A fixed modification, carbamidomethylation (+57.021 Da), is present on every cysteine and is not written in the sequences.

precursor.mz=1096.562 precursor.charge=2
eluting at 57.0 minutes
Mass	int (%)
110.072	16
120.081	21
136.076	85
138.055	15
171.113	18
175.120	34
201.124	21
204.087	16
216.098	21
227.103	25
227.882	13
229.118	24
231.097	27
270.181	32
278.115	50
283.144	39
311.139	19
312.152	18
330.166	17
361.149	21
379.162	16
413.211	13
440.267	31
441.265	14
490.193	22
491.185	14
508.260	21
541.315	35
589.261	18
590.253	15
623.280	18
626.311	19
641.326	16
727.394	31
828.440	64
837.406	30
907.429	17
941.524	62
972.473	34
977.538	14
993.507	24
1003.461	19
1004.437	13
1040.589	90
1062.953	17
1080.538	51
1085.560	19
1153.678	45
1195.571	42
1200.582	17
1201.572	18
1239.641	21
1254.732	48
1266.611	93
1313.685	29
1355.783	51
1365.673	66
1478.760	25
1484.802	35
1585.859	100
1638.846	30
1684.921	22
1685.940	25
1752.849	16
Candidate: YNTEVTETTIVITWTPAPR (very high)
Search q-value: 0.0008; Taxon: Homo sapiens; Termini: one end was not made by the enzyme
Ion assignments: 1585.859 (y14), 1040.589 (y9), 136.076 (Imm-Y), 828.440 (y7), 941.524 (y8), 1355.783 (y12), 278.115 (b2), 1254.732 (y11), 1153.678 (y10), 541.315 (y5), 1484.802 (y13), 175.120 (y1), 727.394 (y6), 440.267 (y4), 231.097 (internal TE), 229.118 (internal EV), 1684.921 (y15), 490.193 (b4-H2O), 216.098 (internal NT), 201.124 (internal VT), 361.149 (b3-H2O), 589.261 (b5-H2O), 330.166 (internal TEV), 1752.849 (b15), 379.162 (b3), 590.253 (b5-NH3), 491.185 (b4-NH3)

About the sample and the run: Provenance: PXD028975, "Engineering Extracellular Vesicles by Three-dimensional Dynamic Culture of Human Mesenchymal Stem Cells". Sample source (organism): Homo sapiens. Sample conditions: strain: primary bone marrow mesenchymal stem cells; material: extracellular vesicles from conditioned medium; treatment: 3D dynamic aggregate culture; medium: alpha-MEM with 10% EV-depleted fetal bovine serum; extract: PEG precipitation, S-trap digest, high pH reversed-phase fractionation. For digestion, trypsin was used. Instrument | Q Exactive HF.